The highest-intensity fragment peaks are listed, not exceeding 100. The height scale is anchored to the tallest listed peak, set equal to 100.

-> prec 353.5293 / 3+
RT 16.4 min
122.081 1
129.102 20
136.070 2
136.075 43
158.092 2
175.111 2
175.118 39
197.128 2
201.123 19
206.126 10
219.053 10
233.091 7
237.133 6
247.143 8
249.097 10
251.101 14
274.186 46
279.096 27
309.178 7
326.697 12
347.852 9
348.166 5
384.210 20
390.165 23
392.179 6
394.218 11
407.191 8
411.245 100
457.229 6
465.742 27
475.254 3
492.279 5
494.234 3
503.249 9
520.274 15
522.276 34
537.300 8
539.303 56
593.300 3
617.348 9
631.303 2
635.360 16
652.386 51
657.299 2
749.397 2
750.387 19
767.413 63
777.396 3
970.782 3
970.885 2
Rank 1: KYDLQHVR - secure
Theoretical neutral mass: 1057.5669 Da
Interpreted peaks: imm(Y) at 136.075; y1-NH3 at 158.092; y1 at 175.118; y3++ at 206.126; internal HV at 237.133; internal YD-CO at 251.101; y2 at 274.186; internal YD at 279.096; y5++ at 326.697; prec-NH3+++ at 347.852; y6++ at 384.210; b3-NH3 at 390.165; internal YDL at 392.179; y3-NH3 at 394.218; b3 at 407.191; y3 at 411.245; y7-NH3++ at 457.229; y7++ at 465.742; a4 at 492.279; internal DLQH at 494.234; b4-NH3 at 503.249; b4 at 520.274; y4-NH3 at 522.276; y4 at 539.303; b5-NH3 at 631.303; y5-NH3 at 635.360; y5 at 652.386; y6-H2O at 749.397; y6-NH3 at 750.387; y6 at 767.413

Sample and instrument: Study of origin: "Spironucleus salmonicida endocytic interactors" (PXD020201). The sample derives from Spironucleus salmonicida. Recorded for this sample: extract: native anti-HA co-immunoprecipitation eluate. Enzymatic digestion was performed using trypsin. Data were collected on Orbitrap Fusion Lumos.